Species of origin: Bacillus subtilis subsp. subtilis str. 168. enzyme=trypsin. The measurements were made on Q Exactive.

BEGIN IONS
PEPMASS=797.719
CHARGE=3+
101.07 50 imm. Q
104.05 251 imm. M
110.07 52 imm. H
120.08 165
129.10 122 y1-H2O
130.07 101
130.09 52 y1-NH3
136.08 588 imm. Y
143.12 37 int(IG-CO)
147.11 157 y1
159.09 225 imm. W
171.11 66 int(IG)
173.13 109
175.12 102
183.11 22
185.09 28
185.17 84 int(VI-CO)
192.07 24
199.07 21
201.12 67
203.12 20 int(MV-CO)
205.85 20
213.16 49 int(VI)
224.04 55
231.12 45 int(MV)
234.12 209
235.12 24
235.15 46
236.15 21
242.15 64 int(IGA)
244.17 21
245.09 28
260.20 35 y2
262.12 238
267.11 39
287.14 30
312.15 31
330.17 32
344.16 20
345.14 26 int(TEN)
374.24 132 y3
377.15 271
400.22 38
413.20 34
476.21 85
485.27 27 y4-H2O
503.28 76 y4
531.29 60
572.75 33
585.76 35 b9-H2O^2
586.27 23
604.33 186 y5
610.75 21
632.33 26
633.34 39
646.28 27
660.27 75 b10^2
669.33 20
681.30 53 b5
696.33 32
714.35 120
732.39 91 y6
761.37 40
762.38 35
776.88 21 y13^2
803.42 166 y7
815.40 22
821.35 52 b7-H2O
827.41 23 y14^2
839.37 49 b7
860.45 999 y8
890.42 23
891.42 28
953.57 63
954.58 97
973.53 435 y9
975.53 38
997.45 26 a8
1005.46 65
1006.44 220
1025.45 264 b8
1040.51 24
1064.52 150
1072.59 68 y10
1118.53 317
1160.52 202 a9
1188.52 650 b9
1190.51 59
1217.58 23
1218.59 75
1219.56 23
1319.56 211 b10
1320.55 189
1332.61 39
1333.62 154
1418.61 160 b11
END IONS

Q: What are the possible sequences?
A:
1) VWEHEGTWYMVIGAQTENLK | very strong, 99%

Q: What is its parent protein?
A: Sucrose-6-phosphate hydrolase (sacA, P07819), residues 165 to 184.

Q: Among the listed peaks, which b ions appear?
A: b5, b7, b8, b9, b10 and b11.